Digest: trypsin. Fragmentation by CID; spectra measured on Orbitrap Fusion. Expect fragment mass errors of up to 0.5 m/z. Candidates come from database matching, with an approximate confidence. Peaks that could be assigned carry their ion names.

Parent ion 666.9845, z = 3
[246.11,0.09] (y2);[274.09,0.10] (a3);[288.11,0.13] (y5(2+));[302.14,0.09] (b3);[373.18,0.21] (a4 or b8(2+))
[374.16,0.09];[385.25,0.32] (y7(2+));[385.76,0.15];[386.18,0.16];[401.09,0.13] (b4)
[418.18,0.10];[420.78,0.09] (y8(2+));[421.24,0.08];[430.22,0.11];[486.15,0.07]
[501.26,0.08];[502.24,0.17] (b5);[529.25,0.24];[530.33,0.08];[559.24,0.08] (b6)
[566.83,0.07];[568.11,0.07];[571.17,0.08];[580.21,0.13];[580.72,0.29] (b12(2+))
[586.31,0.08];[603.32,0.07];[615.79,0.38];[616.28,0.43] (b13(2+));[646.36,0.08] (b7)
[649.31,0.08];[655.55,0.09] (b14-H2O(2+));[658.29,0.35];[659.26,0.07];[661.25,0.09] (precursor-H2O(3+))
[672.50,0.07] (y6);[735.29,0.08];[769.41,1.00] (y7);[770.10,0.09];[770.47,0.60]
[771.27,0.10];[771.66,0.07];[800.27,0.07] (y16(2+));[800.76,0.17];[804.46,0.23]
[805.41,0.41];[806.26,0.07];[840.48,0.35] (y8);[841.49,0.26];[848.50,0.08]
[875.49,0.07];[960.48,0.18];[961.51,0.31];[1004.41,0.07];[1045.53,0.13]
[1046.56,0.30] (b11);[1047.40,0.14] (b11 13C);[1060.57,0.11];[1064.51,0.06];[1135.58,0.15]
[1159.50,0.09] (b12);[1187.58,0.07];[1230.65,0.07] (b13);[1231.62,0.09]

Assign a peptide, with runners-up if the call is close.
DADVTGSVDDAIAPPEAEVK
Estimated probability: 99%
Alternatives: -

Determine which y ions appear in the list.
y2, y5, y6, y7, y8 and y16.

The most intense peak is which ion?
m/z 769.41 corresponds to y7, i.e. the last 7 residues (PPEAEVK), charge 1+.

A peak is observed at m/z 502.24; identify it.
m/z 502.24 = b5; the first 5 residues (DADVT), charge 1+.

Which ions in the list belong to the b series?
b3, b4, b5, b6, b7, b11, b12 and b13.